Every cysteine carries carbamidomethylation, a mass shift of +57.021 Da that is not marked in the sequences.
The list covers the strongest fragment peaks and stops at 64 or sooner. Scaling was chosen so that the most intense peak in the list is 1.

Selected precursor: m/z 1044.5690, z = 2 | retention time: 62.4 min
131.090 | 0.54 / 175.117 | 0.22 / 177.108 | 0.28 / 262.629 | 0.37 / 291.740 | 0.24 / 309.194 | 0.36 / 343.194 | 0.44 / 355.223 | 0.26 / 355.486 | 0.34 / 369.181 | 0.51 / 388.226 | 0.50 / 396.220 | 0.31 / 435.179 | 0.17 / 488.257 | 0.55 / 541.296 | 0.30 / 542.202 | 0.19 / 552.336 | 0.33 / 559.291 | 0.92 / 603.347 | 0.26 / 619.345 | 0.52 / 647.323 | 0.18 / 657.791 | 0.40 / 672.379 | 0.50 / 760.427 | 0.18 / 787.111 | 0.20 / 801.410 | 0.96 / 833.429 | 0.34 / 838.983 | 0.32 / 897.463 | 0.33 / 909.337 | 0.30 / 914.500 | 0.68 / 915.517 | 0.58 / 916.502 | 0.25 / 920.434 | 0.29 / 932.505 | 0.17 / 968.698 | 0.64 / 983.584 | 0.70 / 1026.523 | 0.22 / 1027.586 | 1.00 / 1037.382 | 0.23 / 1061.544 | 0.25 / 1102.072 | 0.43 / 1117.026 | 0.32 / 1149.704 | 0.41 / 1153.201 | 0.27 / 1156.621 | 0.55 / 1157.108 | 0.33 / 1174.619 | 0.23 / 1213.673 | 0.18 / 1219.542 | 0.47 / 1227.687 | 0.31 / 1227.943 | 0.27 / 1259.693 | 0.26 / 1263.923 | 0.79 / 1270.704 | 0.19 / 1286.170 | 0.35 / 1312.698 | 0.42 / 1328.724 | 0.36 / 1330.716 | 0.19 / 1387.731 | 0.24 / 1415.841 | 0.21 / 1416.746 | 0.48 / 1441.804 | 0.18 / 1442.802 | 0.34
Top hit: AAVLEYLTAEILELAGNAAR [very strong]
Mods: none; Chemical formula: C93H154N24O30; Calculated mass: 2087.1263 Da; Error: -1.4 ppm; Intensity explained: 33%; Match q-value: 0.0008; Neutral mass: 2087.123 Da; Specificity: one end was not made by the enzyme; Residues whose order the peaks leave open: A1-Y6, G16-A19
What each peak is:
131.090 | 0.54 <?> / 175.117 | 0.22 <y1+> / 177.108 | 0.28 <?> / 262.629 | 0.37 <?> / 291.740 | 0.24 <?> / 309.194 | 0.36 <?> / 343.194 | 0.44 <?> / 355.223 | 0.26 <?> / 355.486 | 0.34 <?> / 369.181 | 0.51 <?> / 388.226 | 0.50 <?> / 396.220 | 0.31 <?> / 435.179 | 0.17 <?> / 488.257 | 0.55 <y5+> / 541.296 | 0.30 <?> / 542.202 | 0.19 <?> / 552.336 | 0.33 <?> / 559.291 | 0.92 <y6+> / 603.347 | 0.26 <?> / 619.345 | 0.52 <?> / 647.323 | 0.18 <?> / 657.791 | 0.40 <?> / 672.379 | 0.50 <y7+> / 760.427 | 0.18 <b7+> / 787.111 | 0.20 <?> / 801.410 | 0.96 <y8+> / 833.429 | 0.34 <?> / 838.983 | 0.32 <?> / 897.463 | 0.33 <y9-NH3+> / 909.337 | 0.30 <?> / 914.500 | 0.68 <y9+> / 915.517 | 0.58 <?> / 916.502 | 0.25 <?> / 920.434 | 0.29 <?> / 932.505 | 0.17 <b9+> / 968.698 | 0.64 <?> / 983.584 | 0.70 <?> / 1026.523 | 0.22 <?> / 1027.586 | 1.00 <y10+> / 1037.382 | 0.23 <?> / 1061.544 | 0.25 <b10+> / 1102.072 | 0.43 <?> / 1117.026 | 0.32 <?> / 1149.704 | 0.41 <?> / 1153.201 | 0.27 <?> / 1156.621 | 0.55 <y11+> / 1157.108 | 0.33 <?> / 1174.619 | 0.23 <b11+> / 1213.673 | 0.18 <?> / 1219.542 | 0.47 <?> / 1227.687 | 0.31 <y12+> / 1227.943 | 0.27 <?> / 1259.693 | 0.26 <?> / 1263.923 | 0.79 <?> / 1270.704 | 0.19 <?> / 1286.170 | 0.35 <?> / 1312.698 | 0.42 <?> / 1328.724 | 0.36 <y13+> / 1330.716 | 0.19 <?> / 1387.731 | 0.24 <?> / 1415.841 | 0.21 <?> / 1416.746 | 0.48 <b13+> / 1441.804 | 0.18 <y14+> / 1442.802 | 0.34 <?>

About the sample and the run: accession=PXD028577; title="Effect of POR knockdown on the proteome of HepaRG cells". Organism of origin: Homo sapiens. Conditions of this sample: strain: HepaRG; material: differentiated HepaRG cells. The peptides result from digestion with trypsin. The instrument was 6550 iFunnel Q-TOF LC/MS.